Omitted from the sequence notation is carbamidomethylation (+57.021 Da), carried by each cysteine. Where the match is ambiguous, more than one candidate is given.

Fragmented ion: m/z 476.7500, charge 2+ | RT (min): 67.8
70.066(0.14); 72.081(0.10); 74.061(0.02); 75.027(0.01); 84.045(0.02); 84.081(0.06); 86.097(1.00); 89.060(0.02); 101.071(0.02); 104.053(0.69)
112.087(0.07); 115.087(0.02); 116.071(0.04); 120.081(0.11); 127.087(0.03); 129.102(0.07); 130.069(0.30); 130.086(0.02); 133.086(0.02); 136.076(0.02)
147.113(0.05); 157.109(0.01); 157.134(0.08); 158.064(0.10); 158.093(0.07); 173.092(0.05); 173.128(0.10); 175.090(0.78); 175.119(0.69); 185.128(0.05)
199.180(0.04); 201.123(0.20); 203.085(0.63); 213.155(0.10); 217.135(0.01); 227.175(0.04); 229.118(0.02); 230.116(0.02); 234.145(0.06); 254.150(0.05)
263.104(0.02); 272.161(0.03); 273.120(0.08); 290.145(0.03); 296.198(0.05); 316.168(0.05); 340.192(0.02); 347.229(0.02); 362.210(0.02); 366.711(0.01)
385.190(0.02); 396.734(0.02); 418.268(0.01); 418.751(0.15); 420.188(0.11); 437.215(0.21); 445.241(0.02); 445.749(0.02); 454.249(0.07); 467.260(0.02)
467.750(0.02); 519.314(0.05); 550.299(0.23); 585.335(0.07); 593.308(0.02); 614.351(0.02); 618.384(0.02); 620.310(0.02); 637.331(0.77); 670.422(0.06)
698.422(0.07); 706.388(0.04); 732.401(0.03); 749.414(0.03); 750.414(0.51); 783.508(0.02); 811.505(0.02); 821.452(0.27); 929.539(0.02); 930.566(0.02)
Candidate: MALSIFDR
Match probability: 0.99
Competing matches: -
Modified residues: none | Chemical formula: C42H69N11O12S | Calculated monoisotopic mass: 951.4848 Da | Share of listed intensity explained: 75% | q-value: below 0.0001 | Protein: lysoplasmalogenase (DPMN_094570, A0A9D4R226) | Species: Dreissena polymorpha
Peak labels: 175.119 is y1; 290.145 is y2; 437.215 is y3; 550.299 is y4; 637.331 is y5; 750.414 is y6; 821.452 is y7; 203.085 is b2; 316.168 is b3; 157.109 is y1-H2O; 158.093 is y1-NH3; 273.120 is y2-NH3; 420.188 is y3-NH3; 620.310 is y5-NH3; 732.401 is y6-H2O; 385.190 is b4-H2O; 175.090 is a2; 467.750 is parent-H2O²⁺; 157.134 is internal-AL-CO; 173.128 is internal-LS-CO; 185.128 is internal-AL; 201.123 is internal-LS; 254.150 is internal-ALS-H2O; 263.104 is internal-FD; 272.161 is internal-ALS; 86.097 is immonium L/I; 104.053 is immonium M; 112.087 is immonium R-NH3; 120.081 is immonium F

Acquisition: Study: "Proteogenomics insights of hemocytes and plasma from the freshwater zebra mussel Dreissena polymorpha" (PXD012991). Sample species: Dreissena polymorpha. The digestion used trypsin. Spectra from Q Exactive.